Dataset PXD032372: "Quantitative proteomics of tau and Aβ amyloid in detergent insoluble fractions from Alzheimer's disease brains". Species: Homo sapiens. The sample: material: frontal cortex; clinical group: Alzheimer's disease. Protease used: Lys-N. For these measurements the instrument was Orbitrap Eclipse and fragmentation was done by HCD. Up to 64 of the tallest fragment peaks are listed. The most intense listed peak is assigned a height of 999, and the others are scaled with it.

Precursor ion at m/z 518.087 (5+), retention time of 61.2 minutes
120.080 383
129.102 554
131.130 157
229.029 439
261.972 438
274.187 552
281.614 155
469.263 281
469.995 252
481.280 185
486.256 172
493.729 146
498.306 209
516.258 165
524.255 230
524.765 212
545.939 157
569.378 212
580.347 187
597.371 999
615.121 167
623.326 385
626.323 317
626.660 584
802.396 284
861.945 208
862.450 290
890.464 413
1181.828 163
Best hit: KGVVNVLPGSGSLVGQRLSDHPDVR
Estimated confidence: 0.90
Molecular formula: C111H188N36O35
Theoretical neutral mass: 2585.4038 Da
Matched intensity: 51%
Bond coverage: 7 of 24
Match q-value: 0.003
Neutral mass: 2585.399 Da
Residues whose order the peaks leave open: K1-N5, S10-D20, H21-D23, V24-R25
Identified fragments:
274.187  y2
623.326  y5
861.945  y16++
890.464  y17++
626.323  y18+++
498.306  b5
597.371  b6
481.280  b5-NH3
580.347  b6-NH3
569.378  a6
626.660  y18+++ 13C
862.450  y16++ 13C